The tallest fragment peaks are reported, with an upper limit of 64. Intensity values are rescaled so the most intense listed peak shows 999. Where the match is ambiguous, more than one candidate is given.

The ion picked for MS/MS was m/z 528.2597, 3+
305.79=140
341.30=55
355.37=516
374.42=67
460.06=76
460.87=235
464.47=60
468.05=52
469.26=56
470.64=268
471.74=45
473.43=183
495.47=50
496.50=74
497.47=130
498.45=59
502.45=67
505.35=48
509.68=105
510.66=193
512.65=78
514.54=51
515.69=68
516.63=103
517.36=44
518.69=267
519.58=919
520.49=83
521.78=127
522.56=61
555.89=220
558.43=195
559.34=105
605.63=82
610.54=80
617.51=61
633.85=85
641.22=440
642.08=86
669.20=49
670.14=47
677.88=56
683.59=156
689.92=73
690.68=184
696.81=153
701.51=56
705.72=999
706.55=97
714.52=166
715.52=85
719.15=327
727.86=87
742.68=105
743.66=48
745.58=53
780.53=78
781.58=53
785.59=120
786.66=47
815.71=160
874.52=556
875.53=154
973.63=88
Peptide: (ac)-MEGNREDVHVGVAK
Assignment confidence: 99%
Modified residues: acetylation on the N-terminus
Molecular formula: C65H107N21O23S
Theoretical neutral mass: 1581.7569 Da
Precursor error: +0.2 ppm
Explained intensity: 39%
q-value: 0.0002
From protein: Uncharacterized protein (SELMODRAFT_183182, D8S9G4)
Organism: Selaginella moellendorffii
Measured neutral mass: 1581.757 Da
Order taken from the database: G3-D7
Labelled peaks:
y4: 374.42
y5: 473.43
y6: 610.54
y6(2+): 305.79
y7(2+): 355.37
y12(2+): 641.22
y13(2+): 705.72
b7: 874.52
b10(2+): 605.63
b11(2+): 633.85
b12(2+): 683.59
b13(2+): 719.15
b7 M+1: 875.53

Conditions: Origin (species): Selaginella moellendorffii. Experimental condition: run type: fraction series; material: green tissue; extract: native protein extract, size exclusion chromatography; fraction: SEC fraction 06. The proteins were cleaved with trypsin. Acquisition instrument: Orbitrap Fusion Lumos. Fragment m/z values are accurate only to about 0.5.